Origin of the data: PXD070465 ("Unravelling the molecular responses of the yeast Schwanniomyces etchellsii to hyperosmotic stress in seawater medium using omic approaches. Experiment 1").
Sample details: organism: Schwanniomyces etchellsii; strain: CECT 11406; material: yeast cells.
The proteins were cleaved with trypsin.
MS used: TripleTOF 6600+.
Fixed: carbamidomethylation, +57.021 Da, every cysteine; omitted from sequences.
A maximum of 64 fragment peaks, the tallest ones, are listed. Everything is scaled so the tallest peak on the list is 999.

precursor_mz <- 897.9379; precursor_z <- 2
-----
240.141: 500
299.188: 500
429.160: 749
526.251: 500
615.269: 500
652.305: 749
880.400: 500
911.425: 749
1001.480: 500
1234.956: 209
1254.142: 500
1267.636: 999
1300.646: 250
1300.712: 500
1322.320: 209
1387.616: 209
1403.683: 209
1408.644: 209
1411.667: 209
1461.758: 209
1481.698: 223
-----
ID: SPEDVSGLVTASCLMTK
Match confidence: high, 90%
Mods: only the fixed ones
Monoisotopic mass: 1793.8539 Da
Intensity explained: 41%
Bonds covered: 5 of 16
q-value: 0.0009
Peak assignments:
-----
240.141: 500 <unknown>
299.188: 500 <unknown>
429.160: 749 <b4>
526.251: 500 <unknown>
615.269: 500 <b6>
652.305: 749 <y5>
880.400: 500 <unknown>
911.425: 749 <y8>
1001.480: 500 <unknown>
1234.956: 209 <unknown>
1254.142: 500 <unknown>
1267.636: 999 <y12>
1300.646: 250 <unknown>
1300.712: 500 <unknown>
1322.320: 209 <unknown>
1387.616: 209 <unknown>
1403.683: 209 <unknown>
1408.644: 209 <unknown>
1411.667: 209 <unknown>
1461.758: 209 <unknown>
1481.698: 223 <unknown>
-----